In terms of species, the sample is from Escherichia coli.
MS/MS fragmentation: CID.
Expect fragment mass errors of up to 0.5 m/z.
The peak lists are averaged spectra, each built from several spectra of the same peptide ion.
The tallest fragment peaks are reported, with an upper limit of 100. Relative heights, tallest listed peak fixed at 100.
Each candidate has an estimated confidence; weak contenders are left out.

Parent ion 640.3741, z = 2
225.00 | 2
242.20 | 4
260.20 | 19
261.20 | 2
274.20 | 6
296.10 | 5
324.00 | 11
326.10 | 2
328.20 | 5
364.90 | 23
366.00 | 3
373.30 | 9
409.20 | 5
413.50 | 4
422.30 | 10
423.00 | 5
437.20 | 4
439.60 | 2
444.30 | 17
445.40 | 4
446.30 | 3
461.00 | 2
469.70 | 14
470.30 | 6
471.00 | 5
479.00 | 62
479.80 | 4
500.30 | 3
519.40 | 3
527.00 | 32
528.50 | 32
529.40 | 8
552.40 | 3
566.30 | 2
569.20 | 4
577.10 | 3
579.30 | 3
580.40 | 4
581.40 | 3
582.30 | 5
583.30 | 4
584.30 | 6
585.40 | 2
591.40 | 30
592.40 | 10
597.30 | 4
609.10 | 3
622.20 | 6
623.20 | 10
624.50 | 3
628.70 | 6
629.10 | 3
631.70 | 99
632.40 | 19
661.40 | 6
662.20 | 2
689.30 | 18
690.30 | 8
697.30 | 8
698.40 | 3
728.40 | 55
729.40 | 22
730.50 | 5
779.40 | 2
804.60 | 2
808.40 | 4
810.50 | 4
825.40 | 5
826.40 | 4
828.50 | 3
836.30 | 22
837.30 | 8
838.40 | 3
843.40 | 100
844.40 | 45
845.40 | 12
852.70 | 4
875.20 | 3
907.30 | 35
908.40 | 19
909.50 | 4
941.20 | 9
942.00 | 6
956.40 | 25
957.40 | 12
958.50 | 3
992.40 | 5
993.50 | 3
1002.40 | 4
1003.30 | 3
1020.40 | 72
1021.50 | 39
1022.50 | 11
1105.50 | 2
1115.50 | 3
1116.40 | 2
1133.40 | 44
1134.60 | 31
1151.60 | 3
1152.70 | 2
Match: Q(pyro)LVIDHFAILK
Reliability: 99%
Also possible: n/a
Formula: C62H98N14O15; Calculated monoisotopic mass: 1278.7336 Da; From protein: D-tagatose-1,6-bisphosphate aldolase subunit KbaZ (kbaZ, P0C8K0); Protein positions: 274-284; Species: Escherichia coli; Stretches of unproven order: Q1-L2
Peak labels:
m/z 225.00: b2
m/z 242.20: y2-H2O
m/z 260.20: y2
m/z 324.00: b3
m/z 364.90: y6^2
m/z 373.30: y3
m/z 409.20: a4
m/z 422.30: y7^2
m/z 437.20: b4
m/z 444.30: y4
m/z 445.40: y4+i
m/z 469.70: y8-H2O^2
m/z 479.00: y8^2
m/z 528.50: y9^2
m/z 591.40: y5
m/z 592.40: y5+i
m/z 631.70: parent-H2O^2
m/z 689.30: b6
m/z 690.30: b6+i
m/z 728.40: y6
m/z 729.40: y6+i
m/z 825.40: y7-H2O
m/z 836.30: b7
m/z 837.30: b7+i
m/z 843.40: y7
m/z 844.40: y7+i
m/z 907.30: b8
m/z 908.40: b8+i
m/z 956.40: y8
m/z 957.40: y8+i
m/z 1002.40: b9-H2O
m/z 1003.30: b9-H2O+i
m/z 1020.40: b9
m/z 1021.50: b9+i
m/z 1115.50: b10-H2O
m/z 1133.40: b10
m/z 1134.60: b10+i
m/z 1151.60: y10-NH3
m/z 1152.70: y10-NH3+i